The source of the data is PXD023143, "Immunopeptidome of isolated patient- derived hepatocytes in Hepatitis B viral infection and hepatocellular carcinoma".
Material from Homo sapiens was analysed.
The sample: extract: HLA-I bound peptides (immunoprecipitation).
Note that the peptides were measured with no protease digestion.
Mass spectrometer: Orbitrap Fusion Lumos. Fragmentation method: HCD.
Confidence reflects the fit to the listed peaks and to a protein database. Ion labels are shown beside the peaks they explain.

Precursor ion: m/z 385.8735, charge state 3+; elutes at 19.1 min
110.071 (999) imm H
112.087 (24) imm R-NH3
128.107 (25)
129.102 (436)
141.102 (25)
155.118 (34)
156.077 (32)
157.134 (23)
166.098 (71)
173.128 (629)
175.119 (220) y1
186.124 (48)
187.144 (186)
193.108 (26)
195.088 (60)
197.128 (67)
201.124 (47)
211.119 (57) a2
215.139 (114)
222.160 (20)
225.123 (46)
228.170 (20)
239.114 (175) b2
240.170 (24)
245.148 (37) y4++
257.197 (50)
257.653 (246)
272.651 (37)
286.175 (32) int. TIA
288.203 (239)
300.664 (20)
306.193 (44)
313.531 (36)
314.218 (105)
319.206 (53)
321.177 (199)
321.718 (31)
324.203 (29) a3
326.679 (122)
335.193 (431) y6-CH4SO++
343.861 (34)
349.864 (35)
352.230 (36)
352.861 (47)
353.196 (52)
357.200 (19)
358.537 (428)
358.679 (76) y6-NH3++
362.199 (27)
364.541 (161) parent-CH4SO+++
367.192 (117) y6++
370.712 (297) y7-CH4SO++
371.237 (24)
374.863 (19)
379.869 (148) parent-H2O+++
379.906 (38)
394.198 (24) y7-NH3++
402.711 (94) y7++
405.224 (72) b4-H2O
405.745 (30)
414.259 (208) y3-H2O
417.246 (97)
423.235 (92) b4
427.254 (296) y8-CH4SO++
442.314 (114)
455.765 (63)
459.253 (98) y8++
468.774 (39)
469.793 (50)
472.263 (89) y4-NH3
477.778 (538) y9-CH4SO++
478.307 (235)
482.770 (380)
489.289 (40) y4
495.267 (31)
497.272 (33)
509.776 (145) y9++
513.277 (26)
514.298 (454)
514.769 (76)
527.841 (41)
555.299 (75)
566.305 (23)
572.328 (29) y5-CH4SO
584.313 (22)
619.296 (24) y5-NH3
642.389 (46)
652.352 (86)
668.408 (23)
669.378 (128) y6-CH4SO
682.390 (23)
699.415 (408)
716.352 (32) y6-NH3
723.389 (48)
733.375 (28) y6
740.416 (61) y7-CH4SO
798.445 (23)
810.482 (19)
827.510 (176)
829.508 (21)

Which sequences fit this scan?
HTIAPM(+15.99)GTRR
How sure: 99%
Alternatives: -
Probable second peptide in the scan: TVKKGKPELR (3+, m/z 385.91): b2 201.124, y2 288.203, y3 417.246, y4 514.298, y5 642.389, y6 699.415, y7 827.510